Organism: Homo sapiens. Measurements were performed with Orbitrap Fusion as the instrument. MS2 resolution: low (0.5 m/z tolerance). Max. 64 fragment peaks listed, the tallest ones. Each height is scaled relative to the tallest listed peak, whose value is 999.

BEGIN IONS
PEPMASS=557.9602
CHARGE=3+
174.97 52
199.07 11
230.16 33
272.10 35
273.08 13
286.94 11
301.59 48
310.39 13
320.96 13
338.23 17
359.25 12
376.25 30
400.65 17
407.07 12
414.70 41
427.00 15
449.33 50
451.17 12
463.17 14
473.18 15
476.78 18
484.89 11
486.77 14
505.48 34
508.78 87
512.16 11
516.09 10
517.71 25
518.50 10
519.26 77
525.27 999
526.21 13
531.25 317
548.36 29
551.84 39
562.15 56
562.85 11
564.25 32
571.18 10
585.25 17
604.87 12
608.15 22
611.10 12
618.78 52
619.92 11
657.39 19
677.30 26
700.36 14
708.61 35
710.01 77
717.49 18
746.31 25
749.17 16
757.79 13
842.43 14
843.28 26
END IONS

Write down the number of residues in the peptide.
It has 11 residues.

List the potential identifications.
(+229.16)-ESRPES(+79.97)IIIYR (98%)

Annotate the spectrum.
174.97 (y1); 301.59 (b3^2+); 414.70 (b5^2+); 449.33 (b6-H3PO4^2+); 525.27 (precursor-H3PO4^3+); 562.15 (b8-H3PO4^2+); 564.25 (y4); 608.15 (y10-H3PO4^2+); 618.78 (b9-H3PO4^2+); 677.30 (y5); 746.31 (y6-H3PO4)